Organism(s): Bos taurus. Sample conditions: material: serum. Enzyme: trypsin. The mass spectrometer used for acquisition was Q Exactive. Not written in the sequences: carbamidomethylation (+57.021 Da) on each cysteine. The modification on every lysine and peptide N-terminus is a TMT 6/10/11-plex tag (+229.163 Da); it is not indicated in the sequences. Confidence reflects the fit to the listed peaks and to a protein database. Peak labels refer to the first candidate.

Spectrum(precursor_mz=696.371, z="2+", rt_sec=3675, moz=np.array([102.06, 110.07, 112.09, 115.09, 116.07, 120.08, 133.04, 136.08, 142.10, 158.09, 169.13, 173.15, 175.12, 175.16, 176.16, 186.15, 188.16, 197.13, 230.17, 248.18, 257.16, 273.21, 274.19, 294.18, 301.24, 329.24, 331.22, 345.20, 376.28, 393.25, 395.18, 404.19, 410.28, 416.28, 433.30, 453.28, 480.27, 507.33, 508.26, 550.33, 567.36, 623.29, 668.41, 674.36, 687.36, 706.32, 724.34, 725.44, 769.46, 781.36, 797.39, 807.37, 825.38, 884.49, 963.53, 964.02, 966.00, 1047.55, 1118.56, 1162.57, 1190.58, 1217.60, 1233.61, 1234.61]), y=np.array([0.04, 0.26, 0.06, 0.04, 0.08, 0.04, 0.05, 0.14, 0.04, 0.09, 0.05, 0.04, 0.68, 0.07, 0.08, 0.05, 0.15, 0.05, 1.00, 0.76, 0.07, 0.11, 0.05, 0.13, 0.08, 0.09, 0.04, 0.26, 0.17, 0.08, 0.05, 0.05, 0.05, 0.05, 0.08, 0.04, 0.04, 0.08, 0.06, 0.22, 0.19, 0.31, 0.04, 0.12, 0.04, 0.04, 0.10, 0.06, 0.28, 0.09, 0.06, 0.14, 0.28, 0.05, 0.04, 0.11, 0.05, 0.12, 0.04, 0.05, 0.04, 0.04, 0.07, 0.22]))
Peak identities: 175.12 is y1; 274.19 is y2; 567.36 is y5; 668.41 is y6; 769.46 is y7; 884.49 is y8; 1047.55 is y9; 345.20 is b1; 508.26 is b2; 623.29 is b3; 724.34 is b4; 825.38 is b5; 1118.56 is b8; 158.09 is y1-NH3; 257.16 is y2-NH3; 453.28 is y4-NH3; 550.33 is y5-NH3; 706.32 is b4-H2O; 807.37 is b5-H2O; 480.27 is a2; 797.39 is a5; 687.36 is precursor-H2O²⁺; 169.13 is internal-PV-CO; 197.13 is internal-PV; 294.18 is internal-PPV; 393.25 is internal-PPVV; 112.09 is imm R-NH3; 136.08 is imm Y; 230.17 is whole tag
Best candidate: DYDTTPPVVR (near certain)
Modified residues: only the fixed ones; Calculated mass: 1390.7295 Da; Bond coverage: 7 of 9; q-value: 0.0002